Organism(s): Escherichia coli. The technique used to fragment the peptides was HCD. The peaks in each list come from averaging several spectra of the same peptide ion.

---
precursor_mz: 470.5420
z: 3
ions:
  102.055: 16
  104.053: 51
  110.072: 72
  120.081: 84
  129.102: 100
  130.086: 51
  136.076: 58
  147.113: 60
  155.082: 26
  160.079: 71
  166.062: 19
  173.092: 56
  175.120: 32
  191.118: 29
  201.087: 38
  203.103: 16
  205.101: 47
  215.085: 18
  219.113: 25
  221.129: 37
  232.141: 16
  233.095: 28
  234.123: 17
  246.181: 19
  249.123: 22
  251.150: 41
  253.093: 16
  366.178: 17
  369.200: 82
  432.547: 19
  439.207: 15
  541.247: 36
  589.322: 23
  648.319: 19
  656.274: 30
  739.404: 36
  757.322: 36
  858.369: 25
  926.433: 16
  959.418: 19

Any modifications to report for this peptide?
Yes. Modification entry: deamidation on N10.

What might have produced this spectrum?
1. MTFATTTDGN[Deamidated]HGR (99%)

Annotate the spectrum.
y1 = 175.12 | y2 = 232.14 | y3 = 369.20 | y5 = 541.25 | y6 = 656.27 | y7 = 757.32 | y8 = 858.37 | y9 = 959.42 | b2 = 233.10 | b2-H2O = 215.09 | a2 = 205.10 | internal AT-H2O = 155.08 | internal AT = 173.09 | internal FA-CO = 191.12 | internal TT = 203.10 | internal FA = 219.11 | internal TF-CO = 221.13 | internal TF = 249.12 | internal N[Deamidated]H = 253.09 | immonium M = 104.05 | immonium H = 110.07 | immonium F = 120.08